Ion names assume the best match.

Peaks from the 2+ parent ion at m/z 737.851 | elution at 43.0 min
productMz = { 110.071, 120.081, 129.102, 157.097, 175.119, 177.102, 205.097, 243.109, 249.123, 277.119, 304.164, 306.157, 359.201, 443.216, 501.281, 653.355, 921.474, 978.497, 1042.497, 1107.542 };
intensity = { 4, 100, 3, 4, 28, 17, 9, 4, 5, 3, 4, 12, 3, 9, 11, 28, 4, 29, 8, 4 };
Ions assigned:
175.119 y1
306.157 y2
443.216 y3
653.355 y5
1042.497 y9
157.097 b2
304.164 b3
921.474 y8-CH4SO
978.497 y9-CH4SO
1107.542 y10-CH4SO
129.102 a2
177.102 int GF-CO
205.097 int GF
243.109 int GGQ
249.123 int FE-CO
277.119 int FE
110.071 H immonium
120.081 F immonium
Best candidate: VGFEGGQM[Oxidation]PLHMR
Conf.: confident
Modifications: oxidation on M8
Monoisotopic mass: 1473.6857 Da
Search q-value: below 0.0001
Order taken from the database: V1-G2, G5-M8, P9-L10

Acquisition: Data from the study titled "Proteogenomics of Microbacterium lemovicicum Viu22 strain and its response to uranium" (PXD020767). The sample derives from Microbacterium sp. LEw-1055. Conditions of this sample: strain: Viu22. Enzymatic digestion was performed using trypsin. Measurements were performed with Q Exactive HF as the instrument.